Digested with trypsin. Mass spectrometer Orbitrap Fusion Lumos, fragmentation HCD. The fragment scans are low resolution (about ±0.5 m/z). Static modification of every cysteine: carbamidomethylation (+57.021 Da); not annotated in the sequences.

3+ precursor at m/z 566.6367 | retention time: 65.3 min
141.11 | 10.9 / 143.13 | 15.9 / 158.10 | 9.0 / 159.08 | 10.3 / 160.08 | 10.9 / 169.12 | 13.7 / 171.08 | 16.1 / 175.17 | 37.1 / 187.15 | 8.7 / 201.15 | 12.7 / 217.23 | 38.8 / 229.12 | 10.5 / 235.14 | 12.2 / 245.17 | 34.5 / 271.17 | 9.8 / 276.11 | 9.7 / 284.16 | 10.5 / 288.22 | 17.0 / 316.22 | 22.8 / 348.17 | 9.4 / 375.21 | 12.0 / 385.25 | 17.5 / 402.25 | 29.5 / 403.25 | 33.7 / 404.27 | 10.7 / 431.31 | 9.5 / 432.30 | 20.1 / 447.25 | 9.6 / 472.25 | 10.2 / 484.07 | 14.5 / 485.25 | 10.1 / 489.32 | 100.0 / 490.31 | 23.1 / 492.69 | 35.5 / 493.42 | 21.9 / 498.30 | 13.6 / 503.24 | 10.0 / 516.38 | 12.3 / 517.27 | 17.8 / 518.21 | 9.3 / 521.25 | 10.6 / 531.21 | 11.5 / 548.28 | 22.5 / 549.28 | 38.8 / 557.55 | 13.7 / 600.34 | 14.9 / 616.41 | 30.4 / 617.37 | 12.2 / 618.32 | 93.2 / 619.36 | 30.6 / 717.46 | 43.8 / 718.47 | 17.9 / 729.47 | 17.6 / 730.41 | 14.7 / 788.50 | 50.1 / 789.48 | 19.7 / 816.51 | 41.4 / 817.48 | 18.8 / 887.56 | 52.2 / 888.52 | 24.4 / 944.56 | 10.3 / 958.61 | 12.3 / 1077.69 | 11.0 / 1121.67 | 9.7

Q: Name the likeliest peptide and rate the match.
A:
1. GAFSTLYAVAVEGGSIR, very high, 99%

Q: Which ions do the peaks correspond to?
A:
158.10: y1-NH3
175.17: y1
245.17: y5++
276.11: b3
288.22: y2
375.21: y3
432.30: y4
472.25: y5-NH3
489.32: y5
490.31: y5 isotope
600.34: y6-H2O
618.32: y6
619.36: y6 isotope
717.46: y7
718.47: y7 isotope
788.50: y8
789.48: y8 isotope
887.56: y9
888.52: y9 isotope
958.61: y10
1121.67: y11

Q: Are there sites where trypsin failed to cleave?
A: No.